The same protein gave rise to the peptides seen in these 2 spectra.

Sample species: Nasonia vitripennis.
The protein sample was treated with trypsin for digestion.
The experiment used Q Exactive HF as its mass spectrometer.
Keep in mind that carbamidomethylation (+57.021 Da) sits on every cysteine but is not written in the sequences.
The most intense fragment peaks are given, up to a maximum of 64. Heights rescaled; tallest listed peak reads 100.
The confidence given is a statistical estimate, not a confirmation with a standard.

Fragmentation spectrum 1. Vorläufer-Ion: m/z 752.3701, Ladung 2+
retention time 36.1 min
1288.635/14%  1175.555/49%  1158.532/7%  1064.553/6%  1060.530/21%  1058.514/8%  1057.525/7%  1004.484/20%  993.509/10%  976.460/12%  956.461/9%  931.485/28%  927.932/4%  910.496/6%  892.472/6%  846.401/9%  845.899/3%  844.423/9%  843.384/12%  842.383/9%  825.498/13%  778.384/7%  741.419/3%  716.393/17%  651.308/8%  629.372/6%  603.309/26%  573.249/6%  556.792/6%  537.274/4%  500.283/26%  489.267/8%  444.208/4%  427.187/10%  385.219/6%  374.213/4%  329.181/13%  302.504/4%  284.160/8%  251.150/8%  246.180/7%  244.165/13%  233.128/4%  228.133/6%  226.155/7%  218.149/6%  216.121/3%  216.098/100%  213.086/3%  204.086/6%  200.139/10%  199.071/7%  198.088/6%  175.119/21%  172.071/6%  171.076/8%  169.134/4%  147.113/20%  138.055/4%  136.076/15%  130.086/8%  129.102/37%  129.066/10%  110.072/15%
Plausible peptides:
1. TNIDESQINNEVK, 99%
Ion assignments: 129.102 y1-H2O, 130.086 y1-NH3, 147.113 y1, 198.088 b2-H2O, 199.071 b2-NH3, 200.139 int. NI-CO, 216.098 b2, 228.133 int. NI, 246.180 y2, 329.181 b3, 427.187 b4-NH3, 444.208 b4, 489.267 y4, 573.249 b5, 603.309 y5, 716.393 y6, 931.485 y8, 1060.530 y9, 1158.532 y10-NH3, 1175.555 y10, 1288.635 y11

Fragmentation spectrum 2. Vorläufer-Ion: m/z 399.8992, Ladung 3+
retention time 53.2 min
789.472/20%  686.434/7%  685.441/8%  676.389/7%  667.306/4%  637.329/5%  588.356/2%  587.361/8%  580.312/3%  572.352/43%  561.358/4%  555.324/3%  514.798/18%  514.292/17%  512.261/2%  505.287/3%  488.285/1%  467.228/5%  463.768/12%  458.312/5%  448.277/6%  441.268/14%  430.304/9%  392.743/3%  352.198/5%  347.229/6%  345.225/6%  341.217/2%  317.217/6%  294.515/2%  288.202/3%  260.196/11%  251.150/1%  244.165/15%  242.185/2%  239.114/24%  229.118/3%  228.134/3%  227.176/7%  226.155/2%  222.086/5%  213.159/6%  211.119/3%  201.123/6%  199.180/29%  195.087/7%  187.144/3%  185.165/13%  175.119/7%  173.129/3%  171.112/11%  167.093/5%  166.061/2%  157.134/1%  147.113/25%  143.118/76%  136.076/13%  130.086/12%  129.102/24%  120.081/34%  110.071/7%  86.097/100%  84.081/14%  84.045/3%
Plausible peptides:
1. GITHLDLTSLK, 99%
Ion assignments: 84.081 imm(K-NH3), 86.097 imm(L/I), 110.071 imm(H), 129.102 y1-H2O, 130.086 y1-NH3, 143.118 a2, 147.113 y1, 171.112 b2, 173.129 int. SL-CO, 201.123 int. SL, 211.119 int. TH-CO, 229.118 int. LD, 239.114 int. TH, 242.185 y2-H2O, 244.165 a3, 251.150 int. HL, 260.196 y2, 347.229 y3, 352.198 int. ITH, 448.277 y4, 463.768 y8++, 467.228 int. THLD, 505.287 y9-H2O++, 514.292 y9++, 514.798 y9++ isotope, 561.358 y5, 637.329 b6, 676.389 y6, 789.472 y7

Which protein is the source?
deoxyribose-phosphate aldolase (100113522, A0A7M7LR85).

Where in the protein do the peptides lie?
TNIDESQINNEVK (18-30), GITHLDLTSLK (51-61).

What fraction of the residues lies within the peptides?
8% of the protein: 24 of 304 residues.